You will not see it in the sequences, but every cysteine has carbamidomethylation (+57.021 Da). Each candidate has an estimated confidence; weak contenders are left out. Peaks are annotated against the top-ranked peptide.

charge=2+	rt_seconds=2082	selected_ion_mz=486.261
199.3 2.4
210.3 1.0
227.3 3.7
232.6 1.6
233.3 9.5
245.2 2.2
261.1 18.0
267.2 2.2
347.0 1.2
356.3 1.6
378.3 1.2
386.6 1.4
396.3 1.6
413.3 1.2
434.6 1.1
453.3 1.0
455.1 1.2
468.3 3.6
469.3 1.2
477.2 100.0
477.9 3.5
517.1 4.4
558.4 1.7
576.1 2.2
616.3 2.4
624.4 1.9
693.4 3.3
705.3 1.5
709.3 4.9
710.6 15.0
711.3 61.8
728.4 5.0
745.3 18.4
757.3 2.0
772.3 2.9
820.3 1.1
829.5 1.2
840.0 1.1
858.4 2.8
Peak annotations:
ion	m/z
y6	711.3
b2	261.1
y6-H2O	693.4
y7	858.4
b5	576.1
y2	267.2
b6	705.3
Sequence: LFSEVENK[+6.0201] (0.99)
Modifications: a heavy SILAC label on K8
Monoisotopic mass: 970.5067 Da
Intensity explained: 31%
Cleavages seen: 4 of 7
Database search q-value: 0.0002
Source protein: Insulin-degrading enzyme (Ide, Q9JHR7)
Position in protein: 274-281
Species: Mus musculus
Observed mass: 970.507 Da
Order taken from the database: S3-V5, N7-K8

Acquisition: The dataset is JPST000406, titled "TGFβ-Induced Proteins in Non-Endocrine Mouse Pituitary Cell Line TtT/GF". The sample is from Mus musculus. Recorded for this sample: strain: TtT/GF; material: cultured cells; silac mix: vehicle (light) and SB431542 TGFβ receptor I inhibitor (heavy); fraction: fraction 4. Enzymatic digestion was performed using trypsin. The instrument in this experiment was LTQ Orbitrap. Fragment tolerance: 0.5 m/z.